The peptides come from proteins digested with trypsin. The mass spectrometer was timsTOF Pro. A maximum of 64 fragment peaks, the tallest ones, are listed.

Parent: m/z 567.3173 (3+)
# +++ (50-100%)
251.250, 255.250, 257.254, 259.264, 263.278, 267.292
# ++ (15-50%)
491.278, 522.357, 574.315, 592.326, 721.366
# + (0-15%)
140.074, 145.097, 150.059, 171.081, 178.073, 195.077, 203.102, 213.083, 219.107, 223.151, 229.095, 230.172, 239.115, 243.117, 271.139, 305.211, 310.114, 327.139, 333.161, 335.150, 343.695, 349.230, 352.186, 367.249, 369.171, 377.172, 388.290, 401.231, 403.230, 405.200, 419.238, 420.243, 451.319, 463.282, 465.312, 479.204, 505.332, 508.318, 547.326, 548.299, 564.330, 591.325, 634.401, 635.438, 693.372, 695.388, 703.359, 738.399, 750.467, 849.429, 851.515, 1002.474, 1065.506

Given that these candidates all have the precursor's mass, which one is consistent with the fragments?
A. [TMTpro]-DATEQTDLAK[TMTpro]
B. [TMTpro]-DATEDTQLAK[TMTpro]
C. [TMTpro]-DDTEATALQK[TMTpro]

Answer: A

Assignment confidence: very strong
Fragment assignments:
y1+: 451.319
y2+: 522.357
y3+: 635.438
y4+: 750.467
y5+: 851.515
b1+: 420.243
b2+: 491.278
b3+: 592.326
b4+: 721.366
b5+: 849.429
b7+: 1065.506
y2-NH3+: 505.332
b3-H2O+: 574.315
b4-H2O+: 703.359
a2+: 463.282
a3+: 564.330
a4+: 693.372